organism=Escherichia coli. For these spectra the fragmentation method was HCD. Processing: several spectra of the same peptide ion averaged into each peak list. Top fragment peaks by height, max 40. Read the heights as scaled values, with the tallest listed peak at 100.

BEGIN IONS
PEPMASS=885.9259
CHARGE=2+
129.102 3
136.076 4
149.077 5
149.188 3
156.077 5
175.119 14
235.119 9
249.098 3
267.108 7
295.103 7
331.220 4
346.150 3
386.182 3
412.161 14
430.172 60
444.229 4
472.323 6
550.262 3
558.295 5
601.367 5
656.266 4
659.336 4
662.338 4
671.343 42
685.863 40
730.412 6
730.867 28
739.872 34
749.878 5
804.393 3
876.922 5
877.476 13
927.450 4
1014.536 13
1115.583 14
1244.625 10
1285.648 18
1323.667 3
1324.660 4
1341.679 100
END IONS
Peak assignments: imm(Y) 136.08 | y1 175.12 | internal HP 235.12 | internal EH-H2O 249.10 | internal EH 267.11 | internal THF 386.18 | b3-H2O 412.16 | b3 430.17 | y4 472.32 | y9++ 558.30 | y5 601.37 | b5 656.27 | y11-H2O++ 662.34 | y11++ 671.34 | y6 730.41 | y12-H2O++ 730.87 | y12++ 739.87 | y13++ 804.39 | precursor-H2O++ 876.92 | y7 877.48 | y8 1014.54 | y9 1115.58 | y10 1244.63 | y11-H2O 1323.67 | y11-NH3 1324.66 | y11 1341.68
Leading candidate: YEHPETHFEELALR
Estimated probability: 99%
Chemical formula: C80H115N21O25
Explained intensity: 79%
Protein match: Bifunctional aldehyde-alcohol dehydrogenase AdhE (adhE, P0A9Q7)
Taxon: Escherichia coli